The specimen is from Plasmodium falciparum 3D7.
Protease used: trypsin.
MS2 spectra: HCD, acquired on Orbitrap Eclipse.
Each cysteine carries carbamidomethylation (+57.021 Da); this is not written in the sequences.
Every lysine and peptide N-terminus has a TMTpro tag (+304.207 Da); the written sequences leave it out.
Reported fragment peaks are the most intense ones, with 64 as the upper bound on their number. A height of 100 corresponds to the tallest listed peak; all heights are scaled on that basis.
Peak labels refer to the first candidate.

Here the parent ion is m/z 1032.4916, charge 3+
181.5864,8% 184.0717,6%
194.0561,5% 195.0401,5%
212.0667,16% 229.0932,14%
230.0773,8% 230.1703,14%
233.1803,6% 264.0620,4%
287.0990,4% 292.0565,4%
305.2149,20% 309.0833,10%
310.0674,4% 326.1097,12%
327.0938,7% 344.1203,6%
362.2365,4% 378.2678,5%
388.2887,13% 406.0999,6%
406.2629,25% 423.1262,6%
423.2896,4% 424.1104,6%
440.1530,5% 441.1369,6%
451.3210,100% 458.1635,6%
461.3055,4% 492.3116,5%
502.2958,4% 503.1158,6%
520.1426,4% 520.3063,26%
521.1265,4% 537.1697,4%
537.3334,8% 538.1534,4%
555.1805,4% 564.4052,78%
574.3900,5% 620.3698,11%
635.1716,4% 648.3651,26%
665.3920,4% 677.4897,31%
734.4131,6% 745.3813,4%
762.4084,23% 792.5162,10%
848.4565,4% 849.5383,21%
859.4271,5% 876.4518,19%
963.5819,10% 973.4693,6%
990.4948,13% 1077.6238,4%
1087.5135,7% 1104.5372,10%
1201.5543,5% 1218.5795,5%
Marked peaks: {"451.3210": "y1", "564.4052": "y2", "677.4897": "y3", "792.5162": "y4", "849.5383": "y5", "963.5819": "y6", "1077.6238": "y7", "406.2629": "b1", "520.3063": "b2", "648.3651": "b3", "762.4084": "b4", "876.4518": "b5", "990.4948": "b6", "1104.5372": "b7", "1218.5795": "b8", "502.2958": "b2-H2O", "745.3813": "b4-NH3", "859.4271": "b5-NH3", "973.4693": "b6-NH3", "1087.5135": "b7-NH3", "1201.5543": "b8-NH3", "378.2678": "a1", "492.3116": "a2", "620.3698": "a3", "734.4131": "a4", "848.4565": "a5", "229.0932": "int. NN", "230.0773": "int. ND", "287.0990": "int. NGD", "344.1203": "int. NND", "458.1635": "int. NNND", "305.2149": "intact tag"}
Top hit: TNQNNNNNNDNNNDNNNGDILK - 0.99
Modifications: only the fixed ones; Elemental formula: C109[13C]14H197N39[15N]4O50; Monoisotopic mass: 3094.4546 Da; Mass error: -0.5 ppm; Matched intensity: 72%; Backbone bonds with an ion: 15 of 21; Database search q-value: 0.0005; Source protein: Kelch domain-containing protein, putative (PF3D7_1125700, Q8IIA7); Location: 508-529; Precursor neutral mass: 3094.453 Da; Order not fixed by the main ion series: N9-N15